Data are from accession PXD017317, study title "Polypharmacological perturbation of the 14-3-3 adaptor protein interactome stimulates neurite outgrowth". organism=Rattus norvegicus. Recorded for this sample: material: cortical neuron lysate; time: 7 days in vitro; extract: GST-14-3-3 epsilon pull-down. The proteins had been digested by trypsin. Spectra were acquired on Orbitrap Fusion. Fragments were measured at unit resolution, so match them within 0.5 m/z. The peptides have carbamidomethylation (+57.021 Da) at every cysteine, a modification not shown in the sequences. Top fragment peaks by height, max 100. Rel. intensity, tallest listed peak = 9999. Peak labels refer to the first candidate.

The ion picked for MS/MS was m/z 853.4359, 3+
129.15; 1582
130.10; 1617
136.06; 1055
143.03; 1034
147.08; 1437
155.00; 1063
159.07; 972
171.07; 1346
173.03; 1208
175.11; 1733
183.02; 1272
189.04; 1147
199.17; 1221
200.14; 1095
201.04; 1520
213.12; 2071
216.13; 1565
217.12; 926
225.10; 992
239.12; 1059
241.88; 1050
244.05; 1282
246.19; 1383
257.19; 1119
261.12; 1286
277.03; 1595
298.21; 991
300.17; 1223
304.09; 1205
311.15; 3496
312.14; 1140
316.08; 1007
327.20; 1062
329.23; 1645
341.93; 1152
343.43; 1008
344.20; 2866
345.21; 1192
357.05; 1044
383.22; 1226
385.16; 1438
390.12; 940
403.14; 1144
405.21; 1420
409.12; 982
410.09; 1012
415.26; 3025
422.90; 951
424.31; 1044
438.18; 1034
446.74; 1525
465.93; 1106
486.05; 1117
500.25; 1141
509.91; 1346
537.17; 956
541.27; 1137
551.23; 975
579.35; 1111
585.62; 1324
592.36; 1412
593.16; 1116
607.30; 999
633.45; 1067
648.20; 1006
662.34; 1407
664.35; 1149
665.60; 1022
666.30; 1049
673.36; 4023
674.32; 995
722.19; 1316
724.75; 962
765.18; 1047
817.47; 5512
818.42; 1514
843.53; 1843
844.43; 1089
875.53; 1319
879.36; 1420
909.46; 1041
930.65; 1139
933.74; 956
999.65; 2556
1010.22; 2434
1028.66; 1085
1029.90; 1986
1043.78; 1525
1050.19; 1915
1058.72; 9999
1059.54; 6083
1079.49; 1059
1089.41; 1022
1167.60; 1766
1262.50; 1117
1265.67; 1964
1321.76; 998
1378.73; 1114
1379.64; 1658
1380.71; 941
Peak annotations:
| m/z | ion |
|---|---|
| 175.11 | y1 +R |
| 673.36 | y5 |
| 843.53 | y7 +GL |
| 999.65 | y9 +GV |
| 1167.60 | y11 +PA |
| 1321.76 | y13 +GP |
| 1378.73 | y14 +G |
| 1010.22 | y20 2+ |
| 1058.72 | y21 2+ +P |
| 329.23 | b3 +LSQ |
| 311.15 | b3-H2O |
| 424.31 | b4-H2O |
| 159.07 | imm(W) |
| 674.32 | y5 M+1 |
| 844.43 | y7 M+1 |
Likeliest peptide: LSQLPPTSSHMGGPPAGVGLPWSQR via the M+1 peak
How sure: strong, 90%
Also possible: none found
Chemical formula: C113H177N33O33S | Share of listed intensity explained: 23% | Bond coverage: 10 of 24 | Protein match: IQ motif and Sec7 domain ArfGEF 2 (Iqsec2, A0A8I6GKX8)